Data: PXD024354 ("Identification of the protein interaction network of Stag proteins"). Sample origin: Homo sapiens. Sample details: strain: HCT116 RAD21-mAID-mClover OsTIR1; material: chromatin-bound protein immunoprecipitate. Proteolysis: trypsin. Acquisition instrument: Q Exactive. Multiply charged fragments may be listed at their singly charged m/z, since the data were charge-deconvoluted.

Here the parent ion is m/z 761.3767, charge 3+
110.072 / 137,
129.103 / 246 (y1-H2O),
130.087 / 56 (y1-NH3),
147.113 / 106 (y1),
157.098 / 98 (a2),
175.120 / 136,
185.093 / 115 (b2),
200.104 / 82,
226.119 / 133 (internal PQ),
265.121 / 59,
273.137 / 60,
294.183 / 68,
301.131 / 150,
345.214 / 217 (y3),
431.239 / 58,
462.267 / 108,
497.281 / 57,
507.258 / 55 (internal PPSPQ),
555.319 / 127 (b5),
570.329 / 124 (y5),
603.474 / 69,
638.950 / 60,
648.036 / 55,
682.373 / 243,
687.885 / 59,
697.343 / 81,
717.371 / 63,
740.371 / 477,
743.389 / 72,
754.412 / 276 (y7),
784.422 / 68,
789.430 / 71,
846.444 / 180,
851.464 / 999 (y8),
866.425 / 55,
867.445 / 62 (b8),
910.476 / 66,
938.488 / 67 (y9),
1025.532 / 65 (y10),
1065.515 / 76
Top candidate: SPEKLPQSSSSESSPPSPQPTK [0.90]
Calculated monoisotopic mass: 2281.1074 Da
Intensity explained: 51%
Backbone bonds with an ion: 10 of 21
Protein match: Serine/arginine repetitive matrix protein 2 (SRRM2, Q9UQ35)
Order not fixed by the main ion series: S1-P2, E3-L5, P6-S8, S9-E12, P16-S17, P18-Q19, P20-T21